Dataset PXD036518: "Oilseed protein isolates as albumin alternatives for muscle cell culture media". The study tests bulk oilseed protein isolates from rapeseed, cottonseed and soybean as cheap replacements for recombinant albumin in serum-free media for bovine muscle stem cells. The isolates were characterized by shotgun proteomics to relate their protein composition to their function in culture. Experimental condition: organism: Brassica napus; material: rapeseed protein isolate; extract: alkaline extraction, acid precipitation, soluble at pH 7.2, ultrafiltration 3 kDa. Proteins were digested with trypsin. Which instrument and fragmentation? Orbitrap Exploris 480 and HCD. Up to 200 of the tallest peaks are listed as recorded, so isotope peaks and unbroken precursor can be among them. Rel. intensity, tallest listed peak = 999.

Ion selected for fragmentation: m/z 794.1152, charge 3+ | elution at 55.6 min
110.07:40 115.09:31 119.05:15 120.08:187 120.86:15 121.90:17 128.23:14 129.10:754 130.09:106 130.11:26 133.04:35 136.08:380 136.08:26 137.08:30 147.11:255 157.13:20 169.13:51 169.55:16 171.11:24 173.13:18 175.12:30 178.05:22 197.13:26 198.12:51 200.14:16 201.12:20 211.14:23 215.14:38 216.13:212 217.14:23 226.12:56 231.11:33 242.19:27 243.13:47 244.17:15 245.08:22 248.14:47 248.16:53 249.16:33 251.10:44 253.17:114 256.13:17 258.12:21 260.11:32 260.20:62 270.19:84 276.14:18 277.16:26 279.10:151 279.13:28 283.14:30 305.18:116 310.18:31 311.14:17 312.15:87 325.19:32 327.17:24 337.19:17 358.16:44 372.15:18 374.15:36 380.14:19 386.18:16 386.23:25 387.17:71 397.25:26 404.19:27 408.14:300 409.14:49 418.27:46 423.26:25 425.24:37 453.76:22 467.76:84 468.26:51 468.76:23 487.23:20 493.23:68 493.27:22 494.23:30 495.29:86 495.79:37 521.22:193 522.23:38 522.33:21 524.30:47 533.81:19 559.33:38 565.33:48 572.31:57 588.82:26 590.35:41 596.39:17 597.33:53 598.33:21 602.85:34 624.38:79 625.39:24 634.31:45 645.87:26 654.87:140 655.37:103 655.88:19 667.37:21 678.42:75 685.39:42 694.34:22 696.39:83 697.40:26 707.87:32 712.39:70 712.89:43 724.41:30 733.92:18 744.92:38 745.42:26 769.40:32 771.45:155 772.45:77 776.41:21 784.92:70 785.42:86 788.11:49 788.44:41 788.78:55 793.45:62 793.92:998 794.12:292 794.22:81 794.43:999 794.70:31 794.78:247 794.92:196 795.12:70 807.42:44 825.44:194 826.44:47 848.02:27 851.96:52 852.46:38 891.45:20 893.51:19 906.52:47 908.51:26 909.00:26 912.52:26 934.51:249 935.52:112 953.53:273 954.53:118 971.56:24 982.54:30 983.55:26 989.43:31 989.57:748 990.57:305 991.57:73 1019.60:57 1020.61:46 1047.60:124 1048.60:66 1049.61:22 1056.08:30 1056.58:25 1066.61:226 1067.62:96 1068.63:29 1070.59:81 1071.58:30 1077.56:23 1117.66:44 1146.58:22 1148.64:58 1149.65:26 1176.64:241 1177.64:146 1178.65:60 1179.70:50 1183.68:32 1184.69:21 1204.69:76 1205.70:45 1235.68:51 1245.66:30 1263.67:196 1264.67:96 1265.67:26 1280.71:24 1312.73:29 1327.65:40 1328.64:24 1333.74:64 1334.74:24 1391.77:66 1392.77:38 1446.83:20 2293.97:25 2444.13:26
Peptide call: LRPGTVFYLQ[Deamidated]SKPVDIFLGTK
Conf.: very strong
Alternatives: n/a
Mods: deamidation on Q10; Mass error: +1.5 ppm; Backbone bonds with an ion: 15 of 20; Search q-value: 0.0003
Labelled peaks: 120.08 Imm-F; 129.10 y1-H2O; 130.09 y1-NH3; 130.11 y1-H2O iso1; 136.08 Imm-Y; 137.08 Imm-Y iso1; 147.11 y1; 169.13 int PV-CO; 171.11 int LG; 175.12 b3-H2O 2+; 197.13 int PV; 198.12 int SK-H2O; 201.12 y4-NH3 2+; 215.14 int LQ[Deamidated]-CO; 216.13 int SK; 217.14 int SK iso1; 243.13 int LQ[Deamidated]; 248.16 y2; 249.16 int YL-CO; 253.17 b2-NH3; 256.13 int PGT; 270.19 b2; 277.16 int YL; 283.14 int FY-CO; 305.18 y3; 311.14 int FY; 312.15 int PVD; 386.23 b7 2+; 418.27 y4; 425.24 int PVDI; 467.76 b8 2+; 468.26 b8 2+ iso1; 468.76 b8 2+ iso2; 493.23 int YLQ[Deamidated]S; 494.23 int YLQ[Deamidated]S iso1; 495.29 y9 2+; 495.79 y9 2+ iso1; 524.30 b9 2+; 559.33 y10 2+; 565.33 y5; 572.31 int PVDIF; 588.82 b10 2+; 596.39 a6; 602.85 y11 2+; 624.38 b6; 625.39 b6 iso1; 667.37 y12 2+; 678.42 y6; 685.39 int PVDIFL; 696.39 b12 2+; 744.92 b13 2+; 745.42 b13 2+ iso1; 771.45 b7; 772.45 b7 iso1; 776.41 y7-NH3; 788.11 precursor-H2O 3+; 794.12 precursor 3+; 851.96 b15 2+; 852.46 b15 2+ iso1; 906.52 a8; 908.51 b16 2+; 934.51 b8; 935.52 b8 iso1; 971.56 y9-H2O; 989.57 y9; 990.57 y9 iso1; 991.57 y9 iso2; 1019.60 a9; 1020.61 a9 iso1; 1047.60 b9; 1048.60 b9 iso1; 1049.61 b9 iso2; 1056.08 y19 2+; 1056.58 y19 2+ iso1; 1117.66 y10; 1148.64 a10; 1149.65 a10 iso1; 1176.64 b10; 1177.64 b10 iso1; 1178.65 b10 iso2; 1204.69 y11; 1235.68 a11; 1245.66 b11-H2O; 1263.67 b11; 1264.67 b11 iso1; 1265.67 b11 iso2; 1333.74 y12; 1334.74 y12 iso1; 1391.77 b12; 1392.77 b12 iso1; 1446.83 y13